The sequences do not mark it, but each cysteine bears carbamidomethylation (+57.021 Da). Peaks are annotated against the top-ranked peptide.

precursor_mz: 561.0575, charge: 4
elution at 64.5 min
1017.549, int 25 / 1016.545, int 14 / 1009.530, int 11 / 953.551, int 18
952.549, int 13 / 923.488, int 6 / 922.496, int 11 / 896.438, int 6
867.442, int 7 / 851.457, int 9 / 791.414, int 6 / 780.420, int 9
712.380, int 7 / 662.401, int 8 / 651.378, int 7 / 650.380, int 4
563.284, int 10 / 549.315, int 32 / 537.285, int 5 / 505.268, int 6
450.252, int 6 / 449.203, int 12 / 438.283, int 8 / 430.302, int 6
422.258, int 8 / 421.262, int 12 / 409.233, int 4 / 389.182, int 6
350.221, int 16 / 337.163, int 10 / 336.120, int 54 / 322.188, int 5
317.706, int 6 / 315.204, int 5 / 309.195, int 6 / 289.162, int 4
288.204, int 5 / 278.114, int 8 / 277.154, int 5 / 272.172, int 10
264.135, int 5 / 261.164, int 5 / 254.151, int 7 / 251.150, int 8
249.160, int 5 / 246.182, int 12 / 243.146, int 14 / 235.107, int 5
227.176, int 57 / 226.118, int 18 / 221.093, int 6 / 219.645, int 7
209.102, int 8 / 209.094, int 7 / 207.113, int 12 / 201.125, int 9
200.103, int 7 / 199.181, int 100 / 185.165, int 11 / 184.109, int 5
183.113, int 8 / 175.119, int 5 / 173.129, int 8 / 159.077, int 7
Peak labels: 185.165 a2, 246.182 y2, 350.221 b3, 409.233 b11+++, 421.262 b4, 430.302 y4, 549.315 b5, 662.401 b6, 952.549 y9-CH4SO, 1016.545 y9
Hits:
* VLHAQISAYNKPNEM[+15.9949]VALVK (strong, 90%)
PTMs: oxidation on M15; Formula: C100H165N27O29S; Calculated monoisotopic mass: 2240.1987 Da; Error: +1.0 ppm; Cleavages seen: 7 of 19; Order not fixed by the main ion series: V1-H3, S7-K11, P12-V16, A17-L18, V19-K20

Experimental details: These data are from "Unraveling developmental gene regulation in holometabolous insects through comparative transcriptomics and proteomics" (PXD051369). Sample origin: Bombyx mori. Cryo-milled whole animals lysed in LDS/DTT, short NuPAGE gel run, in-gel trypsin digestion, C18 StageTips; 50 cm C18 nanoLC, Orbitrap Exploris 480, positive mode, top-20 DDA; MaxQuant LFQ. Recorded for this sample: material: whole animal; time: egg, freshly laid (white); stage: egg. The protein sample was treated with trypsin for digestion. Data were collected with HCD fragmentation on Orbitrap Exploris 480.